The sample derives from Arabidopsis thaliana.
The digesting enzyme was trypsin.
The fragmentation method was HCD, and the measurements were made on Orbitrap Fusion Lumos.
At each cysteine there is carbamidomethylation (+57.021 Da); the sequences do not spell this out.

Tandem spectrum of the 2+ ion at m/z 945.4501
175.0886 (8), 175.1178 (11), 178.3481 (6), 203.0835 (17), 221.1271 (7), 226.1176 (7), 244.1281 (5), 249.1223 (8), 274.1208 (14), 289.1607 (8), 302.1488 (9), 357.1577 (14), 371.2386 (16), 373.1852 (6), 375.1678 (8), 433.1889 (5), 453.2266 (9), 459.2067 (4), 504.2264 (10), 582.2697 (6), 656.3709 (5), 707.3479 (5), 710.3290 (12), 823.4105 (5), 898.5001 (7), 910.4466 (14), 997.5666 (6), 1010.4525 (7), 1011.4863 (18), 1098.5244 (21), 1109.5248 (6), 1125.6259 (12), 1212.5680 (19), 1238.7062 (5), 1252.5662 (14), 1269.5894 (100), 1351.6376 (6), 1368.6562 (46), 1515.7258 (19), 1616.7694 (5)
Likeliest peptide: MAATFVGNSTSIQEMFR (near certain)
Calculated monoisotopic mass: 1888.8812 Da; Precursor error: +2.4 ppm; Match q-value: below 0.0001; Residues the ladder does not order: M1-A2, M15-F16
Assignments: 175.1178 y1; 453.2266 y3; 582.2697 y4; 710.3290 y5; 823.4105 y6; 910.4466 y7; 1011.4863 y8; 1098.5244 y9; 1212.5680 y10; 1269.5894 y11; 1368.6562 y12; 1515.7258 y13; 1616.7694 y14; 203.0835 b2; 274.1208 b3; 375.1678 b4; 1252.5662 y11-NH3; 1351.6376 y12-NH3; 357.1577 b4-H2O; 504.2264 b5-H2O; 175.0886 a2; 221.1271 TF-CO internal; 226.1176 AAT-H2O internal; 244.1281 AAT internal; 249.1223 TF internal